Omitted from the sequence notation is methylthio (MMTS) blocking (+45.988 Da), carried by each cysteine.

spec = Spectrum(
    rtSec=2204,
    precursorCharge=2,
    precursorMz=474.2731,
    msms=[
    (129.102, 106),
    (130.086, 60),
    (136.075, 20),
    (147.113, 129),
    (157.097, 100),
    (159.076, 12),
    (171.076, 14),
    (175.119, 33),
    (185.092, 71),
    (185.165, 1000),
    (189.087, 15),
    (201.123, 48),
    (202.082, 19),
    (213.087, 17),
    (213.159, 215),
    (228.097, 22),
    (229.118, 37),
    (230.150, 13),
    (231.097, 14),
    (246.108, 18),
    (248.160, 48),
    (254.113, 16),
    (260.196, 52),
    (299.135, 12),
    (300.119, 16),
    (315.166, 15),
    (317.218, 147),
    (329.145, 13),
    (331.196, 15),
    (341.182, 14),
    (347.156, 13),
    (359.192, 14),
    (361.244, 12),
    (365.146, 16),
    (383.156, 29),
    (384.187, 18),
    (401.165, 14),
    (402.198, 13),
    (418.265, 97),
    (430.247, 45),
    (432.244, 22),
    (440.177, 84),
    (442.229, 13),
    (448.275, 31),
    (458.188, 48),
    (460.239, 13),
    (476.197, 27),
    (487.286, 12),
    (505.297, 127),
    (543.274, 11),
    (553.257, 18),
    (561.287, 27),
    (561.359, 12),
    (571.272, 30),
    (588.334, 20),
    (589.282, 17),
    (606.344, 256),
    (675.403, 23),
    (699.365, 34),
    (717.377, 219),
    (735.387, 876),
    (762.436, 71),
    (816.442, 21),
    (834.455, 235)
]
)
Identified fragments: [(147.113, "y1 +K"), (260.196, "y2 +L"), (317.218, "y3 +G"), (418.265, "y4 +T"), (505.297, "y5 +S"), (606.344, "y6 +T"), (735.387, "y7 +E"), (834.455, "y8 +V"), (213.159, "b2 +LV"), (129.102, "y1-H2O"), (130.086, "y1-NH3"), (201.123, "y4-NH3^2"), (487.286, "y5-H2O"), (588.334, "y6-H2O"), (717.377, "y7-H2O"), (359.192, "y7-H2O^2"), (816.442, "y8-H2O"), (185.165, "a2"), (159.076, "internal TG"), (171.076, "internal TS-H2O"), (189.087, "internal TS"), (213.087, "internal ET-H2O"), (228.097, "internal STG-H2O"), (229.118, "internal VE"), (231.097, "internal ET"), (246.108, "internal STG"), (347.156, "internal TSTG")]
Assignment: LVETSTGLK
Confidence in the match: 0.99
Mods: none; Matched intensity: 79%; Backbone bonds with an ion: 8 of 8; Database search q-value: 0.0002; Stretches of unproven order: none

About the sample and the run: Taxon: Marchantia polymorpha. Enzyme used for proteolysis: trypsin. Fragmentation: HCD; instrument: Orbitrap Exploris 480.